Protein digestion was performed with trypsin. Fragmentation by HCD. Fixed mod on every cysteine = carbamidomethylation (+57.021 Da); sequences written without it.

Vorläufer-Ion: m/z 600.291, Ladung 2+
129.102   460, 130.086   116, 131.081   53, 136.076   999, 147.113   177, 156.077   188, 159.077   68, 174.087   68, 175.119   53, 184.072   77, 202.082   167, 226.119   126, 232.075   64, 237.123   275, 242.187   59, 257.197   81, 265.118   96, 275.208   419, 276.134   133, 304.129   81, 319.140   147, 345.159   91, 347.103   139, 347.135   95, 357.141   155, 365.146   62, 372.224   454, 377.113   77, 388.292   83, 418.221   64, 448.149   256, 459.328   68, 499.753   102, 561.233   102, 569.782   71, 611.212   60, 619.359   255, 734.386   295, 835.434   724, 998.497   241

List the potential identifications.
  (+43.01)-GTYTDCAIKK (confidence 0.99)

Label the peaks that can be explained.
136.076 (immonium Y), 835.434 (y7), 129.102 (y1-H2O), 275.208 (y2), 734.386 (y6), 237.123 (internal TY-CO), 448.149 (internal TDCA), 619.359 (y5), 998.497 (y8), 147.113 (y1), 202.082 (b2), 347.103 (internal DCA), 130.086 (y1-NH3), 499.753 (y8 2+), 265.118 (internal TY), 347.135 (b3-H2O), 345.159 (internal CAI), 388.292 (y3), 257.197 (y2-H2O), 184.072 (b2-H2O), 377.113 (internal TDC), 459.328 (y4), 174.087 (a2), 418.221 (y7 2+), 232.075 (internal CA), 365.146 (b3), 242.187 (internal IK)